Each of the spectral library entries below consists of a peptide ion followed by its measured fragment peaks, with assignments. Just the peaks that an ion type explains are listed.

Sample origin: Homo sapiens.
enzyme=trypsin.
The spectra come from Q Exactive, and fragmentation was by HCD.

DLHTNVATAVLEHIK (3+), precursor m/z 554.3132
mz 129.104 intens 100 y1-H2O
mz 130.087 intens 23 y1-NH3
mz 147.114 intens 50 y1
mz 201.125 intens 42 a2
mz 211.108 intens 12 b2-H2O
mz 229.124 intens 21 b2
mz 260.202 intens 15 y2
mz 366.178 intens 21 b3
mz 380.195 intens 21 internal LEH
mz 397.260 intens 25 y3
mz 453.222 intens 16 b9-H2O²⁺
mz 526.296 intens 32 y4
mz 581.274 intens 30 b5
mz 639.393 intens 48 y5
mz 680.346 intens 57 b6
mz 734.357 intens 17 b7-NH3
mz 738.443 intens 45 y6
mz 751.386 intens 39 b7
mz 809.485 intens 22 y7
mz 834.424 intens 22 b8-H2O
mz 906.433 intens 20 b9-NH3
mz 910.519 intens 29 y8
Probability: 0.99

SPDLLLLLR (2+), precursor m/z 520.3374
mz 86.098 intens 100 imm(L/I)
mz 157.098 intens 34 a2
mz 175.120 intens 21 y1
mz 185.093 intens 30 b2
mz 300.125 intens 27 b3
mz 326.174 intens 9 internal PDL
mz 401.291 intens 21 y3
mz 413.207 intens 14 b4
mz 476.811 intens 17 y8²⁺
mz 514.380 intens 63 y4
mz 627.464 intens 53 y5
mz 740.549 intens 25 y6
mz 855.577 intens 50 y7
Probability: 0.99

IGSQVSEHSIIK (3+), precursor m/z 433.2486
mz 101.072 intens 92 imm(Q)
mz 102.056 intens 28 imm(E)
mz 110.072 intens 49 imm(H)
mz 129.104 intens 100 y1-H2O
mz 130.088 intens 31 y1-NH3
mz 143.120 intens 22 a2
mz 147.114 intens 67 y1
mz 171.115 intens 29 b2
mz 255.112 intens 21 internal GSQ-H2O
mz 260.199 intens 25 y2
mz 273.122 intens 28 internal GSQ
mz 460.316 intens 12 y4
mz 511.795 intens 19 y9-H2O²⁺
mz 512.285 intens 21 y9-NH3²⁺
mz 564.305 intens 11 y10²⁺
mz 583.822 intens 10 y11-H2O²⁺
mz 592.818 intens 25 y11²⁺
mz 597.383 intens 17 y5
mz 726.423 intens 11 y6
mz 813.451 intens 73 y7
mz 912.519 intens 30 y8
Probability: 0.99

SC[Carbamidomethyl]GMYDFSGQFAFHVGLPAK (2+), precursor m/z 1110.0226
mz 201.127 intens 18 y2-NH3
mz 248.073 intens 16 b2
mz 305.096 intens 86 b3
mz 315.207 intens 100 y3
mz 436.138 intens 21 b4
mz 584.383 intens 21 y6
mz 721.441 intens 32 y7
mz 868.516 intens 16 y8
mz 939.539 intens 29 y9
mz 1101.520 intens 16 prec-NH3²⁺
mz 1271.704 intens 54 y12
mz 1358.740 intens 63 y13
mz 1620.818 intens 47 y15
mz 1904.802 intens 17 b17
Probability: 0.99